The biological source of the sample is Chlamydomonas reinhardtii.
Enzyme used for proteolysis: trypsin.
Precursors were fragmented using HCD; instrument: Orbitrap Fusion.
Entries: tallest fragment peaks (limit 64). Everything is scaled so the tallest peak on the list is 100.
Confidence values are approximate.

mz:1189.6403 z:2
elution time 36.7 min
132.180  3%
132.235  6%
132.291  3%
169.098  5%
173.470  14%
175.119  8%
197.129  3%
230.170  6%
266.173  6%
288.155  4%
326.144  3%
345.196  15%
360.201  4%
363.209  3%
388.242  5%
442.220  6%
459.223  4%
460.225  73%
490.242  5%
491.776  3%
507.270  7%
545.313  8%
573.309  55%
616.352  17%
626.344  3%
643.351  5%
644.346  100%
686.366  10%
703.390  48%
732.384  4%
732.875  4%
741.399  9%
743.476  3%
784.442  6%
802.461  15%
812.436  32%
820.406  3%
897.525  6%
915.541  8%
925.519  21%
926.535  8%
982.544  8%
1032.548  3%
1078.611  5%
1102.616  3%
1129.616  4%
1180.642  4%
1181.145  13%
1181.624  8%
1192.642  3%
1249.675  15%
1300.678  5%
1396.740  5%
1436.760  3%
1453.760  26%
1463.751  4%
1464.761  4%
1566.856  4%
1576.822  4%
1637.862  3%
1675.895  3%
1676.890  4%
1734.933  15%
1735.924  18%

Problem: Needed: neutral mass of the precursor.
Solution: 2377.266 Da, the result of (m/z minus 1.00728) times 2.

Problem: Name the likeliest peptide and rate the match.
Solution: (+229.16)-DDLAPAIGFGNYIVPVFGQR
Assignment confidence: very strong

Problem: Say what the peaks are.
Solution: 175.12 [y1]; 360.20 [y3]; 507.27 [y4]; 703.39 [y6]; 802.46 [y7]; 915.54 [y8]; 1078.61 [y9]; 1192.64 [y10]; 1249.68 [y11]; 1396.74 [y12]; 1453.76 [y13]; 1566.86 [y14]; 1734.93 [y16]; 345.20 [b1]; 460.23 [b2]; 573.31 [b3]; 644.35 [b4]; 741.40 [b5]; 812.44 [b6]; 925.52 [b7]; 982.54 [b8]; 1129.62 [b9]; 1300.68 [b11]; 1463.75 [b12]; 1576.82 [b13]; 1675.90 [b14]; 490.24 [y4-NH3]; 686.37 [y6-NH3]; 545.31 [a3]; 616.35 [a4]; 784.44 [a6]; 897.53 [a7]; 1180.64 [parent-H2O++]; 169.10 [int(AP)]; 197.13 [int(VP)]; 230.17 [cleaved tag]; 1464.76 [b12 M+1]; 1676.89 [b14 M+1]; 1735.92 [y16 M+1]

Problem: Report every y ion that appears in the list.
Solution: y1, y3, y4, y6, y7, y8, y9, y10, y11, y12, y13, y14 and y16.

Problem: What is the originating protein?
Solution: Pherophorin domain-containing protein (CHLRE_05g238687v5, A0A2K3DT09), residues 544 to 563.